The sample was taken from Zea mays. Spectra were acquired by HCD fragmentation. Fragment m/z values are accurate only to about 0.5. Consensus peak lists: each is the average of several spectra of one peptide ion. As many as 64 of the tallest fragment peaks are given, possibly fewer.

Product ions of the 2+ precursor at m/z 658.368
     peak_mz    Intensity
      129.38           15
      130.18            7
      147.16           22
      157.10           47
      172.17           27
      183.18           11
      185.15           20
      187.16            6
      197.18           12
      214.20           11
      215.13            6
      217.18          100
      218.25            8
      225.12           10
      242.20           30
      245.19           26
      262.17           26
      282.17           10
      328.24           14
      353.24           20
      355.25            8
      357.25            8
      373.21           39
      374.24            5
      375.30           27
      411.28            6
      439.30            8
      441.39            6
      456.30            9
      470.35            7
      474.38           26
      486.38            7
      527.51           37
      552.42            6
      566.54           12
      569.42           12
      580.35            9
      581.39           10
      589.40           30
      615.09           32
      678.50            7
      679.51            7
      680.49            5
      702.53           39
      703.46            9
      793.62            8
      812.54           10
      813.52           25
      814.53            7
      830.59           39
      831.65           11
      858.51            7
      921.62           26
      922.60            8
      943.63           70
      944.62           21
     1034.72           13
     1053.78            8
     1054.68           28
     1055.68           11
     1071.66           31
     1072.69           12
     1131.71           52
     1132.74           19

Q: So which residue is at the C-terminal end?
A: Lysine, i.e. K.

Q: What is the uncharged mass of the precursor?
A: That works out to 1314.721 Da: (m/z − 1.00728) × 2.

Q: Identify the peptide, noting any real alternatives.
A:
#1 MLQLQLDVLDK (very high, 99%)

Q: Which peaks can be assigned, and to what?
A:
  147.16 y1
  217.18 a2
  245.19 b2
  262.17 y2
  355.25 b3-H2O
  357.25 y3-H2O
  373.21 b3
  374.24 b3 isotope
  375.30 y3
  456.30 y4-H2O
  474.38 y4
  486.38 b4
  527.51 y9-H2O²⁺
  589.40 y5
  702.53 y6
  703.46 y6 isotope
  812.54 y7-H2O
  813.52 y7-NH3
  830.59 y7
  831.65 y7 isotope
  943.63 y8
  944.62 y8 isotope
  1054.68 b9
  1055.68 b9 isotope
  1071.66 y9
  1072.69 y9 isotope

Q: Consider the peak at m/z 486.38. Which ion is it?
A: m/z 486.38 is labelled b4, which refers to the first 4 residues (MLQL), charge 1+.

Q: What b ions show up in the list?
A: b2, b3, b4 and b9.

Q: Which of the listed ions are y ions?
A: y1, y2, y3, y4, y5, y6, y7, y8 and y9.